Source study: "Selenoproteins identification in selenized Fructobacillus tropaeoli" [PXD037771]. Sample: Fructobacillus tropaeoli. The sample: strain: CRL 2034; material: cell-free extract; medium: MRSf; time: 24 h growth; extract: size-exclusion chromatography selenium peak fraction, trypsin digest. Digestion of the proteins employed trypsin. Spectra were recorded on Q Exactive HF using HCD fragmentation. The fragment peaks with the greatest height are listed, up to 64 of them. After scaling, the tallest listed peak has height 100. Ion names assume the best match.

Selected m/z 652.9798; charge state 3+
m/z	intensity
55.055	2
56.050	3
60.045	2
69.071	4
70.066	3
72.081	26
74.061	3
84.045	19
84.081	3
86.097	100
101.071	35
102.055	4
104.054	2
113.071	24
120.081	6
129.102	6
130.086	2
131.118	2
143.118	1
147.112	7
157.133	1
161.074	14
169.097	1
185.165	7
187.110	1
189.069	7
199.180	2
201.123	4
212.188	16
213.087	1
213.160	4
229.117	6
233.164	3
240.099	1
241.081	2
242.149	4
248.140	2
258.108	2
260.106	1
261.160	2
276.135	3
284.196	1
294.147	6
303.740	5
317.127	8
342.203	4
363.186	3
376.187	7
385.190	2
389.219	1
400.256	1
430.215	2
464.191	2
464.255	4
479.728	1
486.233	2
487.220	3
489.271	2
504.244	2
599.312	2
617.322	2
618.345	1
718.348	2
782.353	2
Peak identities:
mz,ion
147.11,y1
74.06,y1^2+
294.15,y2
464.26,y4
782.35,y7
189.07,b2
317.13,b3
464.19,b4
129.10,y1-18
130.09,y1-17
276.14,y2-18
389.22,y3-18
400.26,y4-64
161.07,a2
201.12,int(LD-28)
229.12,int(LD)
233.16,int(FL-28)
240.10,int(QE-18)
242.15,int(IQ)
258.11,int(QE)
260.11,int(MQ)
261.16,int(FL)
342.20,int(LDL)
376.19,int(FLD)
489.27,int(FLDL)
504.24,int(QFLD)
84.05,Imm-E-18
84.08,Imm-K-17
86.10,Imm-L/I
101.07,Imm-Q
102.06,Imm-E
104.05,Imm-M
120.08,Imm-F
Assignment: GMQFLDLIQEGNM[+15.9949]GLM[+15.9949]K
Estimated probability: 0.90
Mods: oxidation on M13 and oxidation on M16 | Elemental formula: C83H137N21O27S3 | Monoisotopic mass: 1955.9155 Da | Matched intensity: 67% | Protein: RNA polymerase sigma factor SigA (sigA, A0A3F3GWJ7) | Protein positions: 213-229 | Observed mass: 1955.918 Da | Order not shown by the fragments: G1-M2, L5-E10, G11-M13, G14-L15